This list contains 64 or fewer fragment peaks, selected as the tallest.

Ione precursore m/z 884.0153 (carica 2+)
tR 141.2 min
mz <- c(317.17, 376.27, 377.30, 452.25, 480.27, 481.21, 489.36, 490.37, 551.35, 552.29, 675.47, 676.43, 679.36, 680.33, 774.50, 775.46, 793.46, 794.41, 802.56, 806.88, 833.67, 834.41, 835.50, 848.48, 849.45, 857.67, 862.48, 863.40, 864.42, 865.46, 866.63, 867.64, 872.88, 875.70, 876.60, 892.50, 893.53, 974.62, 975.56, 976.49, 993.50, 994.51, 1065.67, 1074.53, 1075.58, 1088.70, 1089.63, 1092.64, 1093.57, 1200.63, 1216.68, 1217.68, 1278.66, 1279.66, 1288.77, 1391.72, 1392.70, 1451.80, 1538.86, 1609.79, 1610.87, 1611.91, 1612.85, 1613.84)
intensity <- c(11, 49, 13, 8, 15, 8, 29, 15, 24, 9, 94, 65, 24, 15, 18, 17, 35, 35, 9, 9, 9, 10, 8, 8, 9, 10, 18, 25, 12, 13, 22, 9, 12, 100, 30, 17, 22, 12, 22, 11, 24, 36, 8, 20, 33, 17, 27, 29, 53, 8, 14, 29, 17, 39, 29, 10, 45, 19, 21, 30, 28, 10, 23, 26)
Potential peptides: {"(+229.16)-SYAQNVTVWIK(+229.16)": 0.99}
Modifications: a TMT 6/10/11-plex tag on the N-terminus and a TMT 6/10/11-plex tag on K11
Monoisotopic mass: 1766.0133 Da
Error: +1.6 ppm
Matched intensity: 37%
Backbone bonds with an ion: 10 of 10
Fragment ions:
675.47 y3
376.27 y1
793.46 b5
1075.58 b8-NH3
1092.64 b8
489.36 y2
993.50 b7
679.36 b4
551.35 b3
975.56 b7-H2O
1074.53 b8-H2O
774.50 y4
1278.66 b9
1088.70 y7
892.50 b6
480.27 b2
1216.68 y8
377.30 y1 iso1
974.62 y6
317.17 b1
1391.72 b10
552.29 b3 iso1
452.25 a2

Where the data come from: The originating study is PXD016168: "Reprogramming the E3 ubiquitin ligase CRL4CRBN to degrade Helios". Taxon: Homo sapiens. Sample conditions: run type: fraction series; strain: Jurkat; material: cells; health: T-cell acute lymphoblastic leukemia cell line; time: 4 hours; tmt channels: vehicle (DMSO) x3, ALV1 1 µM, ALV2 1 µM; fraction: 5. Enzyme: trypsin. Fragmentation was carried out by CID, with Orbitrap Fusion Lumos as the instrument. Expect fragment mass errors of up to 0.5 m/z.